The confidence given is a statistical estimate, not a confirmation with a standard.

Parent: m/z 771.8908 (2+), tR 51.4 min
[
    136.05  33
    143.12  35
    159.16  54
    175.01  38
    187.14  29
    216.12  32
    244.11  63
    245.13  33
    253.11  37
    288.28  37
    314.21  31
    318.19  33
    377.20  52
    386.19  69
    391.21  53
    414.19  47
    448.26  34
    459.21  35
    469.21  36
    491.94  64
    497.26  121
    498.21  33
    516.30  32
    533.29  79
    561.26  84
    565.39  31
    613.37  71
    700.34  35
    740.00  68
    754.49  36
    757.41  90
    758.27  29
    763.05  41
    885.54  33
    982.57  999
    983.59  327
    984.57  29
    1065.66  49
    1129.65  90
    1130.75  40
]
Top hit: GIGWM[+15.9949]PQGSPEVLR
Confidence in the match: 99%
Calculated mass: 1541.7660 Da
Precursor mass error: +0.6 ppm
Bond coverage: 9 of 13
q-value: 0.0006
Protein match: Nebulin (NEB, P20929)
Protein positions: 5580-5593
Species: Homo sapiens
Precursor neutral mass: 1541.767 Da
Marked peaks: 175.01 (y1 +R) | 288.28 (y2 +L) | 516.30 (y4 +EV) | 613.37 (y5 +P) | 700.34 (y6 +S) | 757.41 (y7 +G) | 885.54 (y8 +Q) | 982.57 (y9 +P) | 491.94 (y9^2) | 1129.65 (y10 +M[+15.9949]) | 565.39 (y10^2) | 414.19 (b4) | 561.26 (b5 +M[+15.9949]) | 143.12 (a2) | 386.19 (a4) | 533.29 (a5) | 763.05 (parent-18^2) | 159.16 (Imm-W) | 758.27 (y7+i) | 983.59 (y9+i) | 1130.75 (y10+i)

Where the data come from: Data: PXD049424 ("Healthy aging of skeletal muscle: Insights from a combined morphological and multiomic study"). The sample material stems from Homo sapiens. Conditions of this sample: material: skeletal muscle biopsy; clinical group: healthy (no neuromuscular disorder); extract: whole tissue protein lysate, tryptic digest. The protein sample was treated with trypsin for digestion. Peptides were fragmented with HCD and the spectra were recorded on Orbitrap Fusion Lumos. Fragment m/z values are accurate only to about 0.5.